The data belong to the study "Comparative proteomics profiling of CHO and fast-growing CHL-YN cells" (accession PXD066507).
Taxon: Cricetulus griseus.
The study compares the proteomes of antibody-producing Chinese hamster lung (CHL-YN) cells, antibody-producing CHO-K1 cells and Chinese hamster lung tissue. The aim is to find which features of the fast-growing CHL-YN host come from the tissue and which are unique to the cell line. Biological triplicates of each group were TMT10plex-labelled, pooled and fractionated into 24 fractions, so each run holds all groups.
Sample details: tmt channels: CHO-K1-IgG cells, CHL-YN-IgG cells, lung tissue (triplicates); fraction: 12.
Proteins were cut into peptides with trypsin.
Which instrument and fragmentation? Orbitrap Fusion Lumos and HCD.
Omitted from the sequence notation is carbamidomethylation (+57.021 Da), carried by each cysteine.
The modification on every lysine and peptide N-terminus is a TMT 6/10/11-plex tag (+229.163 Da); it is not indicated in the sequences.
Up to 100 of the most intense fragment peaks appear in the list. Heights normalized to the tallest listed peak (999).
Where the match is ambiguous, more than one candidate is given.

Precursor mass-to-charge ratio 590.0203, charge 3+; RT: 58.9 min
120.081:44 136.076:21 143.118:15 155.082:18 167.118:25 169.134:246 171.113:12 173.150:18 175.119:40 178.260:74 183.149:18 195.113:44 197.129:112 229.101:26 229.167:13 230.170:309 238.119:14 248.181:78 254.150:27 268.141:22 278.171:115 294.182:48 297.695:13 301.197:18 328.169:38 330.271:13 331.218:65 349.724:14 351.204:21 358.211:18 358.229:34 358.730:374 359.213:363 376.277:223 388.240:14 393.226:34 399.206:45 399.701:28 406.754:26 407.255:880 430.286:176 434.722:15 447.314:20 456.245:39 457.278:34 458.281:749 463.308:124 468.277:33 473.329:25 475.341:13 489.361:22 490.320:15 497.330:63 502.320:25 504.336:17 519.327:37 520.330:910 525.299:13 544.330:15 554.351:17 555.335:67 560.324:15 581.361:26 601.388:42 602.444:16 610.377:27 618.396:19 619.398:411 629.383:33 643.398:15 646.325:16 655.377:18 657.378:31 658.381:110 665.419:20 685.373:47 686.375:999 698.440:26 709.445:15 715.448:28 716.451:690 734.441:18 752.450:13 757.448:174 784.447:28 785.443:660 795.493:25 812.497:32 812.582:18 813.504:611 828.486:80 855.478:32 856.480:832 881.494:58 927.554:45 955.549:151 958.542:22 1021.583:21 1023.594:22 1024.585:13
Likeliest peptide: EVPMVAVPPVGSK
Chance of being right: 0.99
Close rivals: none
Molecular formula: C75[13C]8H140N16[15N]2O21S | Precursor neutral mass: 1767.039 Da
What each peak is: 376.277 (y1); 463.308 (y2); 520.330 (y3); 619.398 (y4); 716.451 (y5); 358.730 (y5^2+); 813.504 (y6); 407.255 (y6^2+); 359.213 (b1); 458.281 (b2); 555.335 (b3); 686.375 (b4); 785.443 (b5); 856.480 (b6); 955.549 (b7); 502.320 (y3-18); 601.388 (y4-18); 301.197 (y4-18^2+); 698.440 (y5-18); 349.724 (y5-18^2+); 795.493 (y6-18); 331.218 (a1); 430.286 (a2); 658.381 (a4); 757.448 (a5); 828.486 (a6); 927.554 (a7); 143.118 (int(VA-28)); 167.118 (int(PP-28)); 169.134 (int(VP-28)); 171.113 (int(VA)); 195.113 (int(PP)); 197.129 (int(VP)); 229.101 (int(PM)); 254.150 (int(PVG)); 294.182 (int(VPP)); 328.169 (int(VPM)); 351.204 (int(PPVG)); 399.206 (int(PMVA)); 230.170 (intact tag)